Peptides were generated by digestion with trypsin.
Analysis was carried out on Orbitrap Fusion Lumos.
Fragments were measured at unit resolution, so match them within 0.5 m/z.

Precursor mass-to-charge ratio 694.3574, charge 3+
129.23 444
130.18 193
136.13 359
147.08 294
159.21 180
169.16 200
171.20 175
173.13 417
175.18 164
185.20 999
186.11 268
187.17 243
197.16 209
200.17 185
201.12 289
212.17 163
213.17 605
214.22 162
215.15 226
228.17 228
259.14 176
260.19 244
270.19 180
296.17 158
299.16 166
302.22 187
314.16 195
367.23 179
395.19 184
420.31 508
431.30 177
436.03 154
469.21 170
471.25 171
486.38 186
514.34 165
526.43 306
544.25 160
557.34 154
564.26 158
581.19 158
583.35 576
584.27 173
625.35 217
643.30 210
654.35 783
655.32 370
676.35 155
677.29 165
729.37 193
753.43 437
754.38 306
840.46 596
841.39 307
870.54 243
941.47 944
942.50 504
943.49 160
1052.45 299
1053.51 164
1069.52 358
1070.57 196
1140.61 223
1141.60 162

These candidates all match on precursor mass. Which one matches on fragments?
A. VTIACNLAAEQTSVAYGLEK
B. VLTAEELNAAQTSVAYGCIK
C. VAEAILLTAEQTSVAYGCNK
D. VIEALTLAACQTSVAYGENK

Answer: B, VLTAEELNAAQTSVAYGCIK.

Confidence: very strong, 99%
Peak assignments:
- 185.20: a2
- 941.47: y9 or b9
- 654.35: y6
- 213.17: b2
- 840.46: y8
- 583.35: y5
- 420.31: y4
- 753.43: y7
- 655.32: y6+i
- 136.13: immonium Y
- 1069.52: y10
- 841.39: y8+i
- 147.08: y1
- 260.19: y2
- 870.54: b8
- 1140.61: y11 or b11
- 625.35: b6-18
- 643.30: b6
- 1070.57: y10+i
- 314.16: b3
- 367.23: b4-18
- 584.27: y5+i
- 471.25: y9^2 or b9^2
- 514.34: b5
- 296.17: b3-18